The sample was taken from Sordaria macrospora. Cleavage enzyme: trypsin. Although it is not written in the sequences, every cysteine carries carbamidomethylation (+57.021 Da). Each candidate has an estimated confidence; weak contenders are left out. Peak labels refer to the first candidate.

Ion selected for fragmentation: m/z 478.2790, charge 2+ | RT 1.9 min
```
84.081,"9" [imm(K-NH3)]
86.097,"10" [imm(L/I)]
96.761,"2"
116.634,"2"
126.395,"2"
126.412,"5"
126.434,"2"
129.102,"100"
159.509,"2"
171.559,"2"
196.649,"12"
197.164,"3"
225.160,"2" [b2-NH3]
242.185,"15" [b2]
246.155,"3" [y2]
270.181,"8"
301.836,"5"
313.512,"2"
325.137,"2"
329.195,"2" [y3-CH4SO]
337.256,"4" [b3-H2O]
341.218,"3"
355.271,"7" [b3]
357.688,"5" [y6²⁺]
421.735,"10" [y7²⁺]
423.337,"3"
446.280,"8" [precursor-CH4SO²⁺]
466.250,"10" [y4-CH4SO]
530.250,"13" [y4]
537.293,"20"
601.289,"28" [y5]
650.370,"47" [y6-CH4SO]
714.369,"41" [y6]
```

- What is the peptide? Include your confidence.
  LKLAHM(ox)AR - firm, 99%

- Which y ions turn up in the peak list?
  y2, y4, y5, y6 and y7.

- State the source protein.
  Cytochrome b5 heme-binding domain-containing protein (SMACR_08743, A0A8S9A0V0), residues 419 to 426.

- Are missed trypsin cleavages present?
  Yes: after K2 (1 in all).

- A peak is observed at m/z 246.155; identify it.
  m/z 246.155 is identified as y2, representing the last 2 residues (AR), charge 1+.